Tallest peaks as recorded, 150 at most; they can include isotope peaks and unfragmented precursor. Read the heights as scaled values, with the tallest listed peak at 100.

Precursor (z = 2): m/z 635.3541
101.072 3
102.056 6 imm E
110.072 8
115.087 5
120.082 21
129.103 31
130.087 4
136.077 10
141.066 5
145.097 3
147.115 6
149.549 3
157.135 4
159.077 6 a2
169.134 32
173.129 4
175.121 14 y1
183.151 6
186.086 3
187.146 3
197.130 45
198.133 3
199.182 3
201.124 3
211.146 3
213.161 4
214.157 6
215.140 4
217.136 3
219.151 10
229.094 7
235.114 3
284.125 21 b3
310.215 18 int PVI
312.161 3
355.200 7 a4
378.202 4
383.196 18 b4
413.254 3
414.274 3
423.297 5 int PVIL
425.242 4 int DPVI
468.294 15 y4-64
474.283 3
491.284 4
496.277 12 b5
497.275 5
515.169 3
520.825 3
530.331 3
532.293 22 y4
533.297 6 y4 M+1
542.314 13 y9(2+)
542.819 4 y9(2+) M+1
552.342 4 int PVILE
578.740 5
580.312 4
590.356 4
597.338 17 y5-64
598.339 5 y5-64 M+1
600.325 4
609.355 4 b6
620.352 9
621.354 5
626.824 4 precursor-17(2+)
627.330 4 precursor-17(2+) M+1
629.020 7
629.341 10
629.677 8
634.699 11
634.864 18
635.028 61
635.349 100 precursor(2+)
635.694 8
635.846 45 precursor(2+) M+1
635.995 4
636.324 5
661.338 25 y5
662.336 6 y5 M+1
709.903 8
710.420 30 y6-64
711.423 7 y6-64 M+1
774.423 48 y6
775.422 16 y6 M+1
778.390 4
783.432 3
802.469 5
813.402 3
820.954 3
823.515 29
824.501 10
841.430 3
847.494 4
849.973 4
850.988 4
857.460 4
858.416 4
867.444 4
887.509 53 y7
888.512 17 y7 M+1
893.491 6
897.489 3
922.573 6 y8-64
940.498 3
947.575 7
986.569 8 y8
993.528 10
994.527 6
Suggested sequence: ADPVILEPIM[+15.9949]R (0.99)
PTMs: oxidation on M10
Calculated mass: 1268.6799 Da
Precursor error: +10.9 ppm
Matched intensity: 50%
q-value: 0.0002
Source protein: Elongation factor G (fusA, A0A8S0W1Y7)
Position in protein: 595-605
Measured neutral mass: 1268.694 Da
Order taken from the database: A1-D2, P8-M10

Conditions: Biological source: Acididesulfobacillus acetoxydans. The sample was digested using trypsin. Measured on Orbitrap Exploris 480 (HCD).